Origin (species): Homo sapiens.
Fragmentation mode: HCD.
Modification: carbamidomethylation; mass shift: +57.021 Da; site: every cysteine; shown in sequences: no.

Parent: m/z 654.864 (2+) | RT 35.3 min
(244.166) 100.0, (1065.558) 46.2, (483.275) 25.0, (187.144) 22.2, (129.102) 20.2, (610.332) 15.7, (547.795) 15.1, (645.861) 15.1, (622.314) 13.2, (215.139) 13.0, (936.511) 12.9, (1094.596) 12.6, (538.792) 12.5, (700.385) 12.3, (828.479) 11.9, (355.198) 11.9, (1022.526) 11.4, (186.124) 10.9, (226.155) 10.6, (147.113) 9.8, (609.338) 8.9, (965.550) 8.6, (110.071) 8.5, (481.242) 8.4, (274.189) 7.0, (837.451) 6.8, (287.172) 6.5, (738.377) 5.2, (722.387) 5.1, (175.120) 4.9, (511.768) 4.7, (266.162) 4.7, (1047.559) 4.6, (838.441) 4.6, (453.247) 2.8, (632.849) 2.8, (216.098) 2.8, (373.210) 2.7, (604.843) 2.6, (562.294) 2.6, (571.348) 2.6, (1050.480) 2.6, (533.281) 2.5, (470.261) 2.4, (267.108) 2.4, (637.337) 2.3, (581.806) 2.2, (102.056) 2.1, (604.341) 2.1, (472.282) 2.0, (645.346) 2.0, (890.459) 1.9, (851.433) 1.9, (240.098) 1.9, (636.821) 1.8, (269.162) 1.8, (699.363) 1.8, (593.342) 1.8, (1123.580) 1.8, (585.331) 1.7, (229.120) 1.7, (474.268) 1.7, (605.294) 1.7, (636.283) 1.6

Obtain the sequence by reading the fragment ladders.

For the precursor at m/z 654.864 in charge state 2+, the neutral mass is 1307.713 Da.

From the C-terminus, the y series, with water plus one proton (19.018) as its origin:
y1 147.113: +128.095 = K
y2 244.166: +97.053 = P
y3 373.210: +129.044 = E
y4 472.282: +99.072 = V
y5 571.348: +99.066 = V
y6 700.385: +129.037 = E
y7 828.479: +128.094 = K
y8 965.550: +137.071 = H
y9 1094.596: +129.046 = E
From the final y ion to the whole peptide (MH+): 214.12 = a gap, perhaps L/I + T

We read the b series from the N-terminus, starting from a proton (1.007):
b2 215.139: +214.132 = a gap, perhaps L/I + T
b4 481.242: +266.103 = a gap, perhaps E + H
b5 609.338: +128.096 = K
b6 738.377: +129.039 = E
b7 837.451: +99.074 = V
b8 936.511: +99.060 = V
b9 1065.558: +129.047 = E
From the final b ion to the full peptide (MH+, water subtracted): 225.15 = a gap, perhaps K + P

So far the sequence reads [214.132]EHKEVVEPK, with masses in place of the unread parts.

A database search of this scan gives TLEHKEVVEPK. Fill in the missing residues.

TL accounts for the 214.132 gap (calc. 214.132).
Peptide mass: 1307.709 Da (calculated).

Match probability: 99%
Annotated peaks: 147.11: y1, 244.17: y2, 373.21: y3, 472.28: y4, 571.35: y5, 700.39: y6, 828.48: y7, 965.55: y8, 483.28: y8 2+, 1094.60: y9, 547.80: y9 2+, 604.34: y10 2+, 215.14: b2, 481.24: b4, 609.34: b5, 738.38: b6, 837.45: b7, 936.51: b8, 1065.56: b9, 533.28: b9 2+, 581.81: b10 2+, 129.10: y1-H2O, 226.16: y2-H2O, 355.20: y3-H2O, 474.27: y8-H2O 2+, 538.79: y9-H2O 2+, 1047.56: b9-H2O, 187.14: a2, 453.25: a4, 645.86: precursor-H2O 2+, 229.12: internal EV, 266.16: internal HK, 267.11: internal EH, 102.06: Imm-E, 110.07: Imm-H, 604.84: y10 2+ iso1